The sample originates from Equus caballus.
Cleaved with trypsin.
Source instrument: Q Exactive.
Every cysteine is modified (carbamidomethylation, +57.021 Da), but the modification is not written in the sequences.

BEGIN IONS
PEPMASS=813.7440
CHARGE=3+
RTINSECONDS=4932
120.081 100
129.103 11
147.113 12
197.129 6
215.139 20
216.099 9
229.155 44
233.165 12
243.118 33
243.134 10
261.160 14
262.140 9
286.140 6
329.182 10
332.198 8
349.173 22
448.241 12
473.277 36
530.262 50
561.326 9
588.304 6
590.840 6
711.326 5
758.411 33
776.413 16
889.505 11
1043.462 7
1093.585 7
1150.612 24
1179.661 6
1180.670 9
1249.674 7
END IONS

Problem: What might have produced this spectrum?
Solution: EIVDTNGAGDAFVGGFLSQLVSDK
Est. probability: 0.99

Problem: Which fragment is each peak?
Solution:
ion	m/z
F immonium	120.081
y1-H2O	129.103
y1	147.113
a2	215.139
internal-TN	216.099
internal-FL-CO	233.165
b2	243.134
internal-FL	261.160
y2	262.140
internal-LSQ	329.182
y3	349.173
y4	448.241
y5	561.326
b7-H2O	711.326
y7-H2O	758.411
y7	776.413
y8	889.505
b11	1043.462
y10	1093.585
y11	1150.612
y12	1249.674

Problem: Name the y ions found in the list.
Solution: y1, y2, y3, y4, y5, y7, y8, y10, y11 and y12.

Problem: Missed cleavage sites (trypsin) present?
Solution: No.